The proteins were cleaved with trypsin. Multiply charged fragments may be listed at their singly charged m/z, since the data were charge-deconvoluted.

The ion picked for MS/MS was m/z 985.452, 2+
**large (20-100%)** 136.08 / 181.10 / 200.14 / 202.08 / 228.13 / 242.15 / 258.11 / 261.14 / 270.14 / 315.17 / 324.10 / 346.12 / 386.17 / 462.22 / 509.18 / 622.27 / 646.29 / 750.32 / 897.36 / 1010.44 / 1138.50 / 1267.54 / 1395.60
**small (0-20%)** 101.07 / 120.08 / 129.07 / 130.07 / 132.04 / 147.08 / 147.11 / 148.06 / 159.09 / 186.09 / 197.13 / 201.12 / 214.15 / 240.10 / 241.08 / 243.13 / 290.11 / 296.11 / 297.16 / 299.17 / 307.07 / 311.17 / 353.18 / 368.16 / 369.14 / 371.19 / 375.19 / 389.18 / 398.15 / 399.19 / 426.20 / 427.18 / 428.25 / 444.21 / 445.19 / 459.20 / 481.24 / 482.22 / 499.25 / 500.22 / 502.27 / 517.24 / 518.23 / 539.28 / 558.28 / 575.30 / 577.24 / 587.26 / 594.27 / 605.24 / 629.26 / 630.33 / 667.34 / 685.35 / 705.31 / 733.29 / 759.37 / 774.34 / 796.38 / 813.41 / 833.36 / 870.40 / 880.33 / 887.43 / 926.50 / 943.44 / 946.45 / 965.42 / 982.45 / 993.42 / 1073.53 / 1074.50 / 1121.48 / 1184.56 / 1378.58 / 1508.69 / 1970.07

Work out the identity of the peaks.
mz,ion
148.06,y1 +E
261.14,y2 +L
375.19,y3 +N
462.22,y4 +S
575.30,y5 +I
324.10,b2 +YC[Carbamidomethyl]
509.18,b4 +GQ
622.27,b5 +L
750.32,b6 +Q
897.36,b7 +M[Oxidation]
1010.44,b8 +I
1138.50,b9 +Q
1267.54,b10 +E
1395.60,b11 +Q
1508.69,b12 +I
243.13,y2-H2O
444.21,y4-H2O
445.19,y4-NH3
558.28,y5-NH3
685.35,y6-H2O
943.44,y8-NH3
605.24,b5-NH3
733.29,b6-NH3
833.36,b7-CH4SO
880.33,b7-NH3
946.45,b8-CH4SO
993.42,b8-NH3
1074.50,b9-CH4SO
1121.48,b9-NH3
1378.58,b11-NH3
296.11,a2
594.27,a5
982.45,a8
186.09,internal GQ
200.14,internal NL-CO
201.12,internal IS
202.08,internal SN
214.15,internal QL-CO
228.13,internal NL
240.10,internal QE-H2O
242.15,internal QL
258.11,internal QE
297.16,internal ISN-H2O
299.17,internal GQL
315.17,internal ISN
346.12,internal C[Carbamidomethyl]GQ
353.18,internal IQE-H2O
368.16,internal QEQ-H2O
371.19,internal IQE
386.17,internal QEQ
389.18,internal LQM[Oxidation]
428.25,internal ISNL
459.20,internal C[Carbamidomethyl]GQL
499.25,internal IQEQ
502.27,internal LQM[Oxidation]I
517.24,internal QLQM[Oxidation]
518.23,internal M[Oxidation]IQE
101.07,Q immonium
136.08,Y immonium

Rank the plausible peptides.
YC[Carbamidomethyl]GQLQM[Oxidation]IQEQISNLE
P(correct): 0.99
Alternatives: none in contention

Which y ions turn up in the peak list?
y1, y2, y3, y4 and y5.